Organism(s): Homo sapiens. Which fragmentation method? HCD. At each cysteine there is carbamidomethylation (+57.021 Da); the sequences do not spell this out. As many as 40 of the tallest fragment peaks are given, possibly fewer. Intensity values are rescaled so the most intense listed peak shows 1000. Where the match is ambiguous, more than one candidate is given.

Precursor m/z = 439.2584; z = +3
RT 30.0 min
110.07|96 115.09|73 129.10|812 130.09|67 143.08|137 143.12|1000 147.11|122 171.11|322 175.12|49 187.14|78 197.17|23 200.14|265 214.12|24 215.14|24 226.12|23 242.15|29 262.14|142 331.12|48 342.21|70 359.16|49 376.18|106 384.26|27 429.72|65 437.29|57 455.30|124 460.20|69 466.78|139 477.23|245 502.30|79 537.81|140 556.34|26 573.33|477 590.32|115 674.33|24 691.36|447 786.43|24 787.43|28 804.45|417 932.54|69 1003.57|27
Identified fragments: y1 +K at 147.11 | y2 +D at 262.14 | y3 +N at 376.18 | y4 +T at 477.23 | y5 +I at 590.32 | y6 +T at 691.36 | y7 +I at 804.45 | y8 +K at 932.54 | y8^2 at 466.78 | y10^2 +VN at 573.33 | b1 +[+42.0106]-K at 171.11 | y1-18 at 129.10 | y1-17 at 130.09 | y3-17 at 359.16 | y4-17 at 460.20 | y6-17 at 674.33 | y7-18 at 786.43 | a1 at 143.12 | int. IT-28 at 187.14 | int. VN at 214.12 | int. IT at 215.14 | int. TND at 331.12 | int. VNK at 342.21 | int. VNKI at 455.30
Best match: [+42.0106]-KVNKITITNDK - secure
Modifications: acetylation on the N-terminus | Chemical formula: C57H102N16O19 | Calculated monoisotopic mass: 1314.7507 Da | Backbone bonds with an ion: 9 of 10 | Source protein: Heat shock 70 kDa protein 1-like (HSPA1L, P34931) | Stretches of unproven order: V2-N3